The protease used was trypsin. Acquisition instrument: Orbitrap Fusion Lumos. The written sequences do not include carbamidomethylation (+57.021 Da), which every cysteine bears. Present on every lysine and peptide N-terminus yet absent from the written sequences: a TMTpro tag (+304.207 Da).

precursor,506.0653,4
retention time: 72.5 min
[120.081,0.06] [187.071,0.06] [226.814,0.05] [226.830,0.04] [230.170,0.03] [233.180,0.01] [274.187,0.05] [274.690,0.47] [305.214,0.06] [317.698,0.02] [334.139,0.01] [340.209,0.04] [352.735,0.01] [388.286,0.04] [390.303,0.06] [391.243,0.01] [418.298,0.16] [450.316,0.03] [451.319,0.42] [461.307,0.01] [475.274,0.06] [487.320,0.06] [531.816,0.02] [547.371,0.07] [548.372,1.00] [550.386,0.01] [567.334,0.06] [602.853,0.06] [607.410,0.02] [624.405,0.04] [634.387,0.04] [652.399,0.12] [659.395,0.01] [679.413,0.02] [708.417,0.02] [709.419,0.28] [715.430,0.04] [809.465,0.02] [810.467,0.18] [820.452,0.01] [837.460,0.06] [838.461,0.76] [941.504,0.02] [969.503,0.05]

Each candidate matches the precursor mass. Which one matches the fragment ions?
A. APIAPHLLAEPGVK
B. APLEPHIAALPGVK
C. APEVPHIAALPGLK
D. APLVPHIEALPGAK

APLEPHIAALPGVK, listed as B.

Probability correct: 99%
Peak labels:
- 451.319: y(1)
- 550.386: y(2)
- 607.410: y(3)
- 352.735: y(4)²⁺
- 715.430: b(4)
- 475.274: b(6)²⁺
- 531.816: b(7)²⁺
- 567.334: b(8)²⁺
- 602.853: b(9)²⁺
- 659.395: b(10)²⁺
- 305.214: tag ion
Probably mixed in: ISFGEMPK, charge 3, m/z 506.29; its peaks: y(2) 548.372, b(3) 652.399, y(3) 679.413, b(4) 709.419, b(5) 838.461, b(6) 969.503